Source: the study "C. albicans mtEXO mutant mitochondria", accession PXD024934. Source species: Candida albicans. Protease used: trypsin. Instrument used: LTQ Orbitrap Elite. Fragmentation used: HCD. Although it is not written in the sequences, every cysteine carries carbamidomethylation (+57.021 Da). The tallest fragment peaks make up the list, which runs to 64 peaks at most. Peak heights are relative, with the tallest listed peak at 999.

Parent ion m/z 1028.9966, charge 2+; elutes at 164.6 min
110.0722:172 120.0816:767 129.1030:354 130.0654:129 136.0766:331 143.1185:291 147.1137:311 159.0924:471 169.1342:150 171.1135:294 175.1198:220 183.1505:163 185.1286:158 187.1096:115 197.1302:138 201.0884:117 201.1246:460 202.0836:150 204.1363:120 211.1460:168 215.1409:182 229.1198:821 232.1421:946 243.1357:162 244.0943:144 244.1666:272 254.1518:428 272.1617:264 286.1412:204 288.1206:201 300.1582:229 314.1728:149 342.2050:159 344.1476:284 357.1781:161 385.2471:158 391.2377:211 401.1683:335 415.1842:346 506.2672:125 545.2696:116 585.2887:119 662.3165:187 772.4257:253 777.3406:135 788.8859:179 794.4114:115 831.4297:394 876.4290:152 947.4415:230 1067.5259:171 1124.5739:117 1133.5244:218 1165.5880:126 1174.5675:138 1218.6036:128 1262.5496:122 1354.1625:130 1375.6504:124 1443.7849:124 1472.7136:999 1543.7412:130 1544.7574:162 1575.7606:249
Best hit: AVDDLAPLEWAVDEVSN(+0.98)GR
Match probability: 98%
Monoisotopic mass: 2055.9749 Da
Precursor error: +1.8 ppm
Intensity explained: 39%
Cleavages seen: 13 of 18
Source protein: Uncharacterized protein (CAALFM_C205980CA, A0A1D8PHJ4)
Measured neutral mass: 2055.979 Da
Order not fixed by the main ion series: A1-V2, A11-V12, E14-N17
Peak assignments:
110.0722 172 ?
120.0816 767 ?
129.1030 354 ?
130.0654 129 ?
136.0766 331 ?
143.1185 291 a2
147.1137 311 ?
159.0924 471 W immonium
169.1342 150 ?
171.1135 294 b2
175.1198 220 y1
183.1505 163 ?
185.1286 158 ?
187.1096 115 ?
197.1302 138 ?
201.0884 117 ?
201.1246 460 ?
202.0836 150 ?
204.1363 120 ?
211.1460 168 ?
215.1409 182 ?
229.1198 821 ?
232.1421 946 y2
243.1357 162 ?
244.0943 144 ?
244.1666 272 ?
254.1518 428 ?
272.1617 264 ?
286.1412 204 b3
288.1206 201 ?
300.1582 229 int(DLA)
314.1728 149 ?
342.2050 159 ?
344.1476 284 int(DDL)
357.1781 161 ?
385.2471 158 ?
391.2377 211 ?
401.1683 335 b4
415.1842 346 int(DDLA)
506.2672 125 ?
545.2696 116 ?
585.2887 119 b6
662.3165 187 y6
772.4257 253 ?
777.3406 135 y7
788.8859 179 ?
794.4114 115 ?
831.4297 394 ?
876.4290 152 ?
947.4415 230 y9
1067.5259 171 ?
1124.5739 117 ?
1133.5244 218 y10
1165.5880 126 ?
1174.5675 138 ?
1218.6036 128 ?
1262.5496 122 y11
1354.1625 130 ?
1375.6504 124 y12
1443.7849 124 ?
1472.7136 999 y13
1543.7412 130 y14
1544.7574 162 y14 M+1
1575.7606 249 ?